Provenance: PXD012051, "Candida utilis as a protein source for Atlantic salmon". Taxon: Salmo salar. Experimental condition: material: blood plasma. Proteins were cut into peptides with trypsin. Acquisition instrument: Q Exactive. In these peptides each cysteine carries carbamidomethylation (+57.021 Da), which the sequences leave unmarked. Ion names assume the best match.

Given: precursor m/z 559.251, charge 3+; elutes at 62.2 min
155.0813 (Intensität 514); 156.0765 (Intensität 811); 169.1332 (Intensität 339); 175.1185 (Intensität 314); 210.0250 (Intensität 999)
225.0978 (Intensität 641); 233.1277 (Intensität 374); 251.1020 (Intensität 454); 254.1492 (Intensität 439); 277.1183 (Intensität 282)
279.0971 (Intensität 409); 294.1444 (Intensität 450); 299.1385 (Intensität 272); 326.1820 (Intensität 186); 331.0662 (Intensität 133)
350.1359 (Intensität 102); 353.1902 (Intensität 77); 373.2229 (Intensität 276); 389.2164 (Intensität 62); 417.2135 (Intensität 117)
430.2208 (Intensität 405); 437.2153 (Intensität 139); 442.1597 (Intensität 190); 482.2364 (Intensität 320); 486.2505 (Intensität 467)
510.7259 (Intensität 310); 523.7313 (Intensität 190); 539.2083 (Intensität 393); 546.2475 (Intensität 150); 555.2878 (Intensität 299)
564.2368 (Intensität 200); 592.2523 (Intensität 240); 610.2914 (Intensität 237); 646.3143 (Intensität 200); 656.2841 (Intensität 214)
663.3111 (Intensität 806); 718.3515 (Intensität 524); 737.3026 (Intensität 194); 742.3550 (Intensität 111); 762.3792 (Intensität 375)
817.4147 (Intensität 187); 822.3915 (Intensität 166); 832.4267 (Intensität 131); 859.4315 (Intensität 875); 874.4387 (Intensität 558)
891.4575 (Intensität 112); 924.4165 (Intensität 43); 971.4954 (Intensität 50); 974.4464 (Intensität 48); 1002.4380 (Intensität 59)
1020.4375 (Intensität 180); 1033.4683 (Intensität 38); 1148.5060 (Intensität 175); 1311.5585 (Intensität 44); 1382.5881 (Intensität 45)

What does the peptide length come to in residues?
It has 14 residues.

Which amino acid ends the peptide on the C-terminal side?
Glutamine (Q).

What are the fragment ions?
294.1444 -> y2+; 225.0978 -> b2+; 353.1902 -> b3+; 482.2364 -> b4+; 742.3550 -> b6+; 1020.4375 -> b8+; 510.7259 -> b8++; 592.2523 -> b9++; 1311.5585 -> b11+; 656.2841 -> b11++; 1382.5881 -> b12+; 277.1183 -> y2-NH3+; 1002.4380 -> b8-H2O+

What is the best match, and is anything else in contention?
SHKEPYYDYAGAFQ, confident, 99%

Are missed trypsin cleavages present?
1; cleavage was missed after K3.

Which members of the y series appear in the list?
y2.